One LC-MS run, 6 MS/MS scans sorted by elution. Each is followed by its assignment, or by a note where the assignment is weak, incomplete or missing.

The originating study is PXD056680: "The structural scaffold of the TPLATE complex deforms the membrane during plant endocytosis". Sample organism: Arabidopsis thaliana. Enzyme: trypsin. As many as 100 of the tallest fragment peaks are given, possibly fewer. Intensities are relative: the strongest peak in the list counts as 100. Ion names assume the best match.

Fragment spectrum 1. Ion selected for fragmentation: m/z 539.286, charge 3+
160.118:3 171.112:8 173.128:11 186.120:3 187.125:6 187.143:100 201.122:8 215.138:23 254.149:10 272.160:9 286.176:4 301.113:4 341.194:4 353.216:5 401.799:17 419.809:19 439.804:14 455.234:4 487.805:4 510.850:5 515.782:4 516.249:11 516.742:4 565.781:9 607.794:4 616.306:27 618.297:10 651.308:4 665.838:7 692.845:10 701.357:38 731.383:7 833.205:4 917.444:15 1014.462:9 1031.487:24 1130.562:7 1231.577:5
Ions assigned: y2 +H[+57.0215]K (341.194), y3 +N (455.234), y4 +Y (618.297), y5 +I (731.383), y7 +GE (917.444), y8 +N (1031.487), y8++ (516.249), y9 +V (1130.562), y9++ (565.781), y10++ +T (616.306), y11++ +V (665.838), y12++ +A (701.357), b2 +TI (215.138), b3 +A (286.176), y8-NH3 (1014.462), y10-NH3++ (607.794), y12-NH3++ (692.845), a2 (187.143), int. AV (171.112), int. VT-CO (173.128), int. VT (201.122), int. AVT-H2O (254.149), int. AVT (272.160), int. NGE (301.113)
Candidate sequences: {"TIAVTVNGEIYNH[+57.0215]K": "75%"}

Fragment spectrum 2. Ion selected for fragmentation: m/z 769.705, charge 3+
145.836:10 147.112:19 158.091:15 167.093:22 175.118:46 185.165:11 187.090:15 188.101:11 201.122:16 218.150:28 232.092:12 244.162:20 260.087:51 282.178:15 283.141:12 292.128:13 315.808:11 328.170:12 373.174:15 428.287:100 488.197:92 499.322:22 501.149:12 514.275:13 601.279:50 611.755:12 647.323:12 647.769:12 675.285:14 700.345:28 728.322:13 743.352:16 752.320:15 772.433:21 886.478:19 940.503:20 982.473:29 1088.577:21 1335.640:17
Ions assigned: y1 +K (147.112), y2 +A (218.150), y4 +PL (428.287), y5 +A (499.322), y7 +C[+57.0215]L (772.433), y8 +N (886.478), y10 +TT (1088.577), y12 +SC[+57.0215] (1335.640), b2 +[+57.0215]-SD (260.087), b3 +L (373.174), b4 +D (488.197), b5 +I (601.279), b6 +V (700.345), y2-NH3 (201.122), a2 (232.092), int. LAP (282.178)
Candidate sequences: {"[+57.0215]-SDLDIVSNASC[+57.0215]TTNC[+57.0215]LAPLAK": "75%"}

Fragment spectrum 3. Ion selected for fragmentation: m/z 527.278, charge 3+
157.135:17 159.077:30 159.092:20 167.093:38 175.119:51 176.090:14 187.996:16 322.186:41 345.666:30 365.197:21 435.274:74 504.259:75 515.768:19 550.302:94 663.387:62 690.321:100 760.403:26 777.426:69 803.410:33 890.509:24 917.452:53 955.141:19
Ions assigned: y1 +R (175.119), y2 +F (322.186), y3 +L (435.274), y4 +D (550.302), y5 +I (663.387), y6 +N (777.426), y7 +L (890.509), b4 (504.259), b5 +E[+57.0215] (690.321), b5++ (345.666), b6 +L (803.410), b7 +N (917.452), b8++ +I (515.768), y6-NH3 (760.403)
Candidate sequences: {"ARFEE[+57.0215]LNIDLFR": "55%", "[+57.0215]-ARFEELNIDLFR": "20%"}

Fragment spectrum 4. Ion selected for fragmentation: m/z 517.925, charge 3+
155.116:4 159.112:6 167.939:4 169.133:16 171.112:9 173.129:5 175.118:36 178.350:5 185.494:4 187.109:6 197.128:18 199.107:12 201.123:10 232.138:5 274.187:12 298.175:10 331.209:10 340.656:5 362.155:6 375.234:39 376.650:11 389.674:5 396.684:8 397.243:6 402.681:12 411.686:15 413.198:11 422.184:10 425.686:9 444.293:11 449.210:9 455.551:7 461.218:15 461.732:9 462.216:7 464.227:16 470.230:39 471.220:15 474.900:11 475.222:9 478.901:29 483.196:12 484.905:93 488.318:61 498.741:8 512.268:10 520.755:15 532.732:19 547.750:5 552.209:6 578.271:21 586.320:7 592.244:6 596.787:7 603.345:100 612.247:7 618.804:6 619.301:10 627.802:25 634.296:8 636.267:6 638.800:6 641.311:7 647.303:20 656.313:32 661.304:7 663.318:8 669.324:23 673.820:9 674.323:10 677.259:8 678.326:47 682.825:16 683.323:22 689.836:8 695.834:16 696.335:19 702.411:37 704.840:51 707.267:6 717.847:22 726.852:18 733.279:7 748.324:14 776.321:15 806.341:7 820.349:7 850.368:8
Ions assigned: nothing assigned
Candidate sequences: no confident match

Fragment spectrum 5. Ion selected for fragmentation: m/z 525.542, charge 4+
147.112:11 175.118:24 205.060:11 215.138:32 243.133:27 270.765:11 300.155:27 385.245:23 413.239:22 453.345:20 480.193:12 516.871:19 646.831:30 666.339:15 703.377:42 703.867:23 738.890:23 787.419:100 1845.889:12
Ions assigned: y1 +K (147.112), y11++ (646.831), y12++ +L (703.377), y13++ +A (738.890), y14++ +P (787.419), b2 +LE (243.133), b3 +G (300.155), b4 +I (413.239), a2 (215.138), a4 (385.245)
Candidate sequences: {"LEGIIPALETSHALAH[+57.0215]LEK": "15%", "LEGIIPALETSH[+57.0215]ALAHLEK": "15%"}

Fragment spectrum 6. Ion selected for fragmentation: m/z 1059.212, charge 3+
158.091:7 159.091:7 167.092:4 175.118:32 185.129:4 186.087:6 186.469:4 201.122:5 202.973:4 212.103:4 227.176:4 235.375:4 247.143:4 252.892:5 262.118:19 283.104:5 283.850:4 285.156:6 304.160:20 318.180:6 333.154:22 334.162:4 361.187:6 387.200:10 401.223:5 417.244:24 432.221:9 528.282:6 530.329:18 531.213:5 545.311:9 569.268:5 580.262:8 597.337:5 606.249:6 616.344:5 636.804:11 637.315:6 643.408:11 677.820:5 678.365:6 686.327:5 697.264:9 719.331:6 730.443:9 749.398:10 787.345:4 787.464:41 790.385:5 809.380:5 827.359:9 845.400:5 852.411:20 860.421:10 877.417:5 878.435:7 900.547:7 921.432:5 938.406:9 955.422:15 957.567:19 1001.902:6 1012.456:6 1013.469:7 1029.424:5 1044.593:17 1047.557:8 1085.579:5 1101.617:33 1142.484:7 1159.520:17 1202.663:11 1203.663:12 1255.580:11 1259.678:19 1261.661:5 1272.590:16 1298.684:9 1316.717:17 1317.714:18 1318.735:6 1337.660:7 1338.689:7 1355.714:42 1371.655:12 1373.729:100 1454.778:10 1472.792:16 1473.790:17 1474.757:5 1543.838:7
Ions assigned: y1 +R (175.118), y2 +E (304.160), y3 +L (417.244), y4 +L (530.329), y5 +L (643.408), y6 +S (730.443), y7 +G (787.464), y8 +L (900.547), y9 +G (957.567), y10 +S (1044.593), y11 +G (1101.617), y12 +T (1202.663), y13 +G (1259.678), y14 +G (1316.717), y15 +G (1373.729), y16 +V (1472.792), y17 +A (1543.838), b2 +LA (185.129), b8 (827.359), b9 +Q (955.422), b10 +G (1012.456), b11 +F (1159.520), b12 +L (1272.590), b13 +V (1371.655), y1-NH3 (158.091), y14-H2O (1298.684), y15-H2O (1355.714), y15-H2O++ (678.365), y16-H2O (1454.778), b7-NH3 (697.264), b9-NH3 (938.406), b11-NH3 (1142.484), b12-NH3 (1255.580), int. QG (186.087), int. SL (201.122), int. LL (227.176), int. VF (247.143), int. FN (262.118), int. AD[-18.0106]N (283.104), int. NAV (285.156), int. GFL (318.180), int. QGF (333.154), int. VFN (361.187), int. VFNA (432.221), y12 iso1 (1203.663), y14 iso1 (1317.714), y16 iso1 (1473.790)
Candidate sequences: {"LAD[-18.0106]NC[+57.0215]TGLQGFLVFNAVGGGTGSGLGSLLLER": "55%", "LADNC[+57.0215]T[-18.0106]GLQGFLVFNAVGGGTGSGLGSLLLER": "25%"}